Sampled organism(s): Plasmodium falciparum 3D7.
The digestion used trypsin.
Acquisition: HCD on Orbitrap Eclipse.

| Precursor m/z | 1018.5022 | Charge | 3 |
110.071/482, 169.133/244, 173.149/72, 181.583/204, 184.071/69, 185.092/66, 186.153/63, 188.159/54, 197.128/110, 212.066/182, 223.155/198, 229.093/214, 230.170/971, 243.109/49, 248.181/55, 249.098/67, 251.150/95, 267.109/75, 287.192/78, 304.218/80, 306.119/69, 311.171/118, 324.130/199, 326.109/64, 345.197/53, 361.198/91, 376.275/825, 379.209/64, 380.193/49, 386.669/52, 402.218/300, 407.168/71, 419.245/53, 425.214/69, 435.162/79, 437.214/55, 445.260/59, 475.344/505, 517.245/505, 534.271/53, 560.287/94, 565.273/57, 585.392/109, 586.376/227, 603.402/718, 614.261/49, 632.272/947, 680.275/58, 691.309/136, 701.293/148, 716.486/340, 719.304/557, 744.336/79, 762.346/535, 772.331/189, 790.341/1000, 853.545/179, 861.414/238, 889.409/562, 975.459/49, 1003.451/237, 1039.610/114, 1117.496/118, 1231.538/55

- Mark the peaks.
  y1 (376.275), y2 (475.344), y3 (603.402), y4 (716.486), y5 (853.545), y7 (1039.610), b1 (287.192), b2 (402.218), b3 (517.245), b4 (632.272), b5 (719.304), b6 (790.341), b7 (889.409), b8 (1003.451), b9 (1117.496), b10 (1231.538), y3-H2O (585.392), y3-NH3 (586.376), b4-H2O (614.261), b5-H2O (701.293), b6-H2O (772.331), a5 (691.309), a6 (762.346), a7 (861.414), a8 (975.459), internal PV-CO (169.133), internal SP (185.092), internal PV (197.128), internal HI-CO (223.155), internal NN (229.093), internal NQ (243.109), internal EH-H2O (249.098), internal HI (251.150), internal EH (267.109), internal GEH-H2O (306.119), internal PVN (311.171), internal GEH (324.130), internal HIQ (379.209), internal EHI (380.193), internal PVNN (425.214), internal GEHI (437.214), immonium H (110.071), tag ion (230.170)

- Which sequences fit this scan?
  {"[TMT6plex]-GDDDSAVNNNGSSPVNNQGEHIQVK[TMT6plex]": "almost certain, 99%"}